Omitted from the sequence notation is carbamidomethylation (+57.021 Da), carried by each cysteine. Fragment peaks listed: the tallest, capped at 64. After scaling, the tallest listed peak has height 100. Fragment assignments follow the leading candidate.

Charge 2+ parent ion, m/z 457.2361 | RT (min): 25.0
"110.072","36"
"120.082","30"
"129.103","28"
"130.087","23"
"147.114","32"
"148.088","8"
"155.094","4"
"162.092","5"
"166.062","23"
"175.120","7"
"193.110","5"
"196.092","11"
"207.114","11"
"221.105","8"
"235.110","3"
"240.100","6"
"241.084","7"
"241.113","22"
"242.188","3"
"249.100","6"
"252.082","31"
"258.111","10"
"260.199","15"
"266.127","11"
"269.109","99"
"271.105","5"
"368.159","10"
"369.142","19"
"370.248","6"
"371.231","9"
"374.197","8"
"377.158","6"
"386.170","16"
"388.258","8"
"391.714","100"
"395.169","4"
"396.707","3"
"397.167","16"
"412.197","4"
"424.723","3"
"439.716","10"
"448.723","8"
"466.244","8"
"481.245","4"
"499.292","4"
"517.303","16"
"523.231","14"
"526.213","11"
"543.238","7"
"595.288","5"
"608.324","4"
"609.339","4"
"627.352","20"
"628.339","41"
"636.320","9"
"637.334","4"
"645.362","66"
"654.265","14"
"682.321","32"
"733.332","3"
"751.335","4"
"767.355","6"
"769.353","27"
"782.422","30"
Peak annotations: 110.072: imm(H), 129.103: y1-H2O, 130.087: y1-NH3, 147.114: y1, 240.100: int QE-H2O, 241.113: a2, 242.188: y2-H2O, 258.111: int QE, 260.199: y2, 266.127: int HQ, 269.109: b2, 368.159: int QEQ-H2O, 370.248: y3-H2O, 371.231: y3-NH3, 377.158: int HQE-H2O, 386.170: int QEQ, 388.258: y3, 391.714: y6^2, 395.169: int HQE, 397.167: b3, 448.723: precursor-NH3^2, 499.292: y4-H2O, 517.303: y4, 523.231: int HQEQ, 526.213: b4, 627.352: y5-H2O, 628.339: y5-NH3, 645.362: y5, 654.265: b5, 767.355: b6, 782.422: y6
Candidates:
  MHQEQLK | near certain, 99%
Modified residues: none
Error: +9.7 ppm
Explained intensity: 68%
Protein: 3-hydroxyanthranilate 3,4-dioxygenase (HAAO, P46952)
Position in protein: 27-33
Organism: Homo sapiens

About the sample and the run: Sample species: Homo sapiens. Peptides were fragmented with HCD.